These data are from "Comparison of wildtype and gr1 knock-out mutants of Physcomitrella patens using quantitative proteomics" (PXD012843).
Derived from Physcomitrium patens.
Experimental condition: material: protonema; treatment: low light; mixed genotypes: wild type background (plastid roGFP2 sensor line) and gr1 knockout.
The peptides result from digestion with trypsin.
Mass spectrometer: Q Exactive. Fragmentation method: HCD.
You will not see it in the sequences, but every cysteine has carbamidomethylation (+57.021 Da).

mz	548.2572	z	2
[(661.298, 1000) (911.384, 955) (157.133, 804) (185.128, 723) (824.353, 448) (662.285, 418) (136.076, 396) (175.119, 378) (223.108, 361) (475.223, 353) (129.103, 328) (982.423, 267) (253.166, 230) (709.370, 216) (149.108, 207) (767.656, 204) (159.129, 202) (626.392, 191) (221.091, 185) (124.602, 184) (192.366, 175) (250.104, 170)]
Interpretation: IASYGEGNER
Match confidence: 99%
Mods: none | Formula: C45H70N14O18 | Monoisotopic mass: 1094.4993 Da | Mass error: +0.5 ppm | Intensity explained: 54% | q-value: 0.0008
Matched peaks: 136.076 imm Y, 157.133 a2, 175.119 y1, 185.128 b2, 221.091 int YG, 475.223 y4, 824.353 y7, 911.384 y8, 982.423 y9